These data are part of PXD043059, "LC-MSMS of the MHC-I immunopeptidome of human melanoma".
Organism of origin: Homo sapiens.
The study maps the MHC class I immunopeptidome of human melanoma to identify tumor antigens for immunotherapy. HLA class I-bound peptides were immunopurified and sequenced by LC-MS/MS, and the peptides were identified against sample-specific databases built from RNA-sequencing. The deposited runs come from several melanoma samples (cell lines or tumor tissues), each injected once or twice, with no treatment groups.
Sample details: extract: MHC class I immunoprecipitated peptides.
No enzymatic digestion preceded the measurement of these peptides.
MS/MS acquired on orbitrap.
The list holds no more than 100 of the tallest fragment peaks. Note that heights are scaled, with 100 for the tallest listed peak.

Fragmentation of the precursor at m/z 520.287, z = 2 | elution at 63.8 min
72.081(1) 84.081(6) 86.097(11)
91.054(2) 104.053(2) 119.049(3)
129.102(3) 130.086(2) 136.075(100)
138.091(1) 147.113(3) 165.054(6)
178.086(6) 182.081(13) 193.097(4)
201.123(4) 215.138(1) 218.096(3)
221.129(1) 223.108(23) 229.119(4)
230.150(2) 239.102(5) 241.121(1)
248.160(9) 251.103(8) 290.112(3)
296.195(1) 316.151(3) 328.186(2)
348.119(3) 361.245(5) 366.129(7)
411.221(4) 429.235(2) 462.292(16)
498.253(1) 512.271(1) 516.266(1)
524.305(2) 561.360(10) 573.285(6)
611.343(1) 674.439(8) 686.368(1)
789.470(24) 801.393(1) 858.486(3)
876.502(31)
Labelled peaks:
147.113  y1
248.160  y2
361.245  y3
462.292  y4
561.360  y5
674.439  y6
789.470  y7
876.502  y8
251.103  b2
366.129  b3
129.102  y1-H2O
130.086  y1-NH3
230.150  y2-H2O
858.486  y8-H2O
348.119  b3-H2O
223.108  a2
201.123  internal-VT
215.138  internal-TL
229.119  internal-DL
316.151  internal-SDL
328.186  internal-DLV
429.235  internal-DLVT
72.081  immonium V
84.081  immonium K-NH3
86.097  immonium L/I
136.075  immonium Y
Match: YSDLVTLTK (high)
Mods: none
Molecular formula: C47H78N10O16
Monoisotopic mass: 1038.5597 Da
Matched intensity: 80%
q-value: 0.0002
Protein match: Ras GTPase-activating-like protein IQGAP1 (IQGAP1, P46940)
Protein positions: 1284-1292
Taxon: Homo sapiens
Neutral mass: 1038.559 Da
Order not fixed by the main ion series: none